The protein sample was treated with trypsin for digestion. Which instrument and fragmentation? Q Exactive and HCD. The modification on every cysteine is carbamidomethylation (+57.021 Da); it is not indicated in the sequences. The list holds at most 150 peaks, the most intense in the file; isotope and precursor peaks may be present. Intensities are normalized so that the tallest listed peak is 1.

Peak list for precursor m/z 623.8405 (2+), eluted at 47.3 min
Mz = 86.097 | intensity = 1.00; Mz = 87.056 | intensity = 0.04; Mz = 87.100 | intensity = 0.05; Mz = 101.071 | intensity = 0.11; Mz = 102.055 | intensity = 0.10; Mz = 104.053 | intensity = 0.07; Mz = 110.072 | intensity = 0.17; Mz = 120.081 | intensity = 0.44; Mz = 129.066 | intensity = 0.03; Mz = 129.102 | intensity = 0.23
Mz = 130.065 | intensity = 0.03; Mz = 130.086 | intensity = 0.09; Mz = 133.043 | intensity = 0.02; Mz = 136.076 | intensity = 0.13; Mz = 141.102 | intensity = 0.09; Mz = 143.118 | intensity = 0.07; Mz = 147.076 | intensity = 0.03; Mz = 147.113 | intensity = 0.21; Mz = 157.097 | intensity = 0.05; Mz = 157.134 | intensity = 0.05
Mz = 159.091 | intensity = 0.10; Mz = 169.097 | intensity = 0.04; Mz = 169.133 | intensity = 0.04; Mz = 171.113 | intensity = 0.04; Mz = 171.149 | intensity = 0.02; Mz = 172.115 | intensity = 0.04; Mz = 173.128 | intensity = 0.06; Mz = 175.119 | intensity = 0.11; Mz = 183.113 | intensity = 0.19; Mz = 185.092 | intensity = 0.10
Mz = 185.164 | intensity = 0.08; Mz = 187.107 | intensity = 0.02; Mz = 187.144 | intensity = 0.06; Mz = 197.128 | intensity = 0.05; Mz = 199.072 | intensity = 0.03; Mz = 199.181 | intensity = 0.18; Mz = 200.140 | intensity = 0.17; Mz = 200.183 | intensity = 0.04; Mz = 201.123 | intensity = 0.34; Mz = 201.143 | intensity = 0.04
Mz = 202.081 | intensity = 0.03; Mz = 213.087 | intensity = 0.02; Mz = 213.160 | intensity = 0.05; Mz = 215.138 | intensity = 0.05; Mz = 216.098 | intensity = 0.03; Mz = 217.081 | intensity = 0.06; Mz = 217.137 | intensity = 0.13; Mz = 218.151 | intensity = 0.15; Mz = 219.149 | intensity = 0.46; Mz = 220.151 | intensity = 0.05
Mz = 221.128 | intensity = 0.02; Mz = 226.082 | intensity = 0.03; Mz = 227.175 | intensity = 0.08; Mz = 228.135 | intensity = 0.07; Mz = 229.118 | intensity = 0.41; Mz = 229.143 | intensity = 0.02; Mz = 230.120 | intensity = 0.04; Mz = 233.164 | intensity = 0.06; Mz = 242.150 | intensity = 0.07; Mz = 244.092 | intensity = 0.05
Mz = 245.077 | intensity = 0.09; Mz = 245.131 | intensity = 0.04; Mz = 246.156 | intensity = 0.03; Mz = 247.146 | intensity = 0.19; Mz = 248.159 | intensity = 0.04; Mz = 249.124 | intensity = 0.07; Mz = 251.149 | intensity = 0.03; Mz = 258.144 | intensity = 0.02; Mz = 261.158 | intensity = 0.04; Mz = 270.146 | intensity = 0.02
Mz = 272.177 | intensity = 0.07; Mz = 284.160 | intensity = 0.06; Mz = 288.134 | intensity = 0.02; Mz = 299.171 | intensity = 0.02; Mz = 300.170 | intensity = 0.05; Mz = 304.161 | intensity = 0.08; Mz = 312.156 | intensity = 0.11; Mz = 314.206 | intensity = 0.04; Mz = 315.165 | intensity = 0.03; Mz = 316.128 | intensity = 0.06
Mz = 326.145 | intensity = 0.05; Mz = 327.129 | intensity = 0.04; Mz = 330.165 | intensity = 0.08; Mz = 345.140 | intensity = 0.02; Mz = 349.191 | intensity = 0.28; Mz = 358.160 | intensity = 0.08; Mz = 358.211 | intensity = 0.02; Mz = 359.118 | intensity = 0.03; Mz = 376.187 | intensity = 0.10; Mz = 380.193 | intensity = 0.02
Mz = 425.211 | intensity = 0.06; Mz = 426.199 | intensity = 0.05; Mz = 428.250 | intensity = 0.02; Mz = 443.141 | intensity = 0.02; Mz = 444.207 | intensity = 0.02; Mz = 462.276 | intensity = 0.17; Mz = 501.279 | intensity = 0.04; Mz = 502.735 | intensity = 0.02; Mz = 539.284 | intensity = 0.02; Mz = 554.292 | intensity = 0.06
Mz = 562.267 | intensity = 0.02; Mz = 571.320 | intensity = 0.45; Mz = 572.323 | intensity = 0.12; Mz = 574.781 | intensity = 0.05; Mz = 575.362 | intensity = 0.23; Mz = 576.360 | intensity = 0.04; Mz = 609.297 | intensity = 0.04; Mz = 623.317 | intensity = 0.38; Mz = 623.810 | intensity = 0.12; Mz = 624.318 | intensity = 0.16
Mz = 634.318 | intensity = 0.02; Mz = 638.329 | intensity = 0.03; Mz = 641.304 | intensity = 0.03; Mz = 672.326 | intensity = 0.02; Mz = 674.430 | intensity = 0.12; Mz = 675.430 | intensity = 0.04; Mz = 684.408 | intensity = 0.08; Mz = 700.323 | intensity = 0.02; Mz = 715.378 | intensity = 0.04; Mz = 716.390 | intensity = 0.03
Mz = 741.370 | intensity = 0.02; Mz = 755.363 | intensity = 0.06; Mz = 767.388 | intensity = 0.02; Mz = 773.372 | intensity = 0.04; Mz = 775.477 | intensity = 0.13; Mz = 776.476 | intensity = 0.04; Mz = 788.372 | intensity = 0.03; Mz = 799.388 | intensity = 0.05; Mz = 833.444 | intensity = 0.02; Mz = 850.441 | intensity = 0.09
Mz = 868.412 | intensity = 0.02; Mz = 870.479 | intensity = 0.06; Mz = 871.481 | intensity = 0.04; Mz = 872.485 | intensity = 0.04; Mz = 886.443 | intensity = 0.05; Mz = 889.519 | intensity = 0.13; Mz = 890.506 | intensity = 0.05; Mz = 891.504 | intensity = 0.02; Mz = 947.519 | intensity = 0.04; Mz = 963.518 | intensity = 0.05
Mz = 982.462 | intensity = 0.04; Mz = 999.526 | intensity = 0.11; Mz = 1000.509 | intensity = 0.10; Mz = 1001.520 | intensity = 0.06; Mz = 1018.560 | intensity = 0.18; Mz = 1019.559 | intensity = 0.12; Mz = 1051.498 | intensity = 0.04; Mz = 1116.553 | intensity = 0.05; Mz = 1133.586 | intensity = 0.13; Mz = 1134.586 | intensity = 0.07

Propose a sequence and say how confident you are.
- LDENTVLIMAK: secure

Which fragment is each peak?
y1+ (147.113), y2+ (218.151), y3+ (349.191), y4+ (462.276), y5+ (575.362), y6+ (674.430), y7+ (775.477), y8+ (889.519), y9+ (1018.560), y10+ (1133.586), b2+ (229.118), b3+ (358.160), b6+ (672.326), y1-H2O+ (129.102), y1-NH3+ (130.086), y2-H2O+ (200.140), y9-NH3++ (501.279), y10-NH3+ (1116.553), b7-H2O+ (767.388), a2+ (201.123), a3+ (330.165), internal-TVL (314.206), internal-NTV (315.165), internal-ENT-H2O (327.129), internal-ENT (345.140), internal-DEN (359.118), internal-NTVL (428.250), internal-ENTV (444.207), Imm-L/I (86.097), Imm-N (87.056), Imm-E (102.055), Imm-M (104.053), Imm-L/I M+1 (87.100), y2-H2O+ M+1 (201.143), b2+ M+1 (230.120), y6+ M+1 (675.430), y7+ M+1 (776.476), y9+ M+1 (1019.559), y10+ M+1 (1134.586)

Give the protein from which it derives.
V-type proton ATPase subunit (PSYICH_LOCUS13725, A0A9P0GJN0), residues 66 to 76.